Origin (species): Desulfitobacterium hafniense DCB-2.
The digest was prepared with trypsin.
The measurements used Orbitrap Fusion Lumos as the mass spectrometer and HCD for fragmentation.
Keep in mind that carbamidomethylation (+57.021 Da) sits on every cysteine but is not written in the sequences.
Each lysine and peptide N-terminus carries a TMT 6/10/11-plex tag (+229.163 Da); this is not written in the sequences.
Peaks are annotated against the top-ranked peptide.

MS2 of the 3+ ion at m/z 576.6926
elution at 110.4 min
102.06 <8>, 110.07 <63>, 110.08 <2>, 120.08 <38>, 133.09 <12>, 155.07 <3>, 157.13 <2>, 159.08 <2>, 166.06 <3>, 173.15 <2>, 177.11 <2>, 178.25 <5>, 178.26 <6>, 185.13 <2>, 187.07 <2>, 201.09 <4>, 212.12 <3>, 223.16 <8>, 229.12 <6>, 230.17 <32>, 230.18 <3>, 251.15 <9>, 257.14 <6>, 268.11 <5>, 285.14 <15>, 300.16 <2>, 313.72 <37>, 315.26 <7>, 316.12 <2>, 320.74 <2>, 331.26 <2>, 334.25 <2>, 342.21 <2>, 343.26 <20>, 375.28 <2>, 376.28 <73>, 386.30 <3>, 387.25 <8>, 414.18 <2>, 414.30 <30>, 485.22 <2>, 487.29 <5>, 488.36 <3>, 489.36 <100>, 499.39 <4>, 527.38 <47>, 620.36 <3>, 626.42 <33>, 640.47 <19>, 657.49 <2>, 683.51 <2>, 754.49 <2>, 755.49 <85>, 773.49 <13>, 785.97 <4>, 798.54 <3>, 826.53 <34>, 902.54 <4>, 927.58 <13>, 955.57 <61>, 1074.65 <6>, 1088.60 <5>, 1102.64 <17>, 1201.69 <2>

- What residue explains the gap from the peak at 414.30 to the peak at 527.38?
  The match is leucine or isoleucine (L/I): gap 113.08, residue mass 113.08.

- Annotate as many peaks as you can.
  E immonium (102.06) | H immonium (110.07) | F immonium (120.08) | internal-AL-CO (157.13) | internal-DA-CO (159.08) | internal-AL (185.13) | internal-DA (187.07) | internal-AE (201.09) | internal-HL-CO (223.16) | internal-LD (229.12) | cleaved tag (230.17) | internal-HL (251.15) | internal-FH-CO (257.14) | internal-FH (285.14) | internal-LDA (300.16) | y3++ (313.72) | a1 (315.26) | internal-DAE (316.12) | internal-LLD (342.21) | b1 (343.26) | y1 (376.28) | a2 (386.30) | y4++ (387.25) | internal-EFH (414.18) | b2 (414.30) | internal-AEFH (485.22) | y6++ (487.29) | y2 (489.36) | a3 (499.39) | b3 (527.38) | b9++ (620.36) | y3 (626.42) | b4 (640.47) | b5 (755.49) | y4 (773.49) | a6 (798.54) | b6 (826.53) | y5 (902.54) | a7 (927.58) | b7 (955.57) | a8 (1074.65) | y7 (1088.60) | b8 (1102.64) | y8 (1201.69)

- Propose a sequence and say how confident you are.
  LALLDAEFHLK (near certain)

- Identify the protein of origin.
  GntR domain protein (Dhaf_4413, B8FVL6), residues 146 to 156.

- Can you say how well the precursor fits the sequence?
  The theoretical value, m/z 576.6869, yields a relative error of +10.0 ppm.

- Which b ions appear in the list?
  b1, b2, b3, b4, b5, b6, b7, b8 and b9.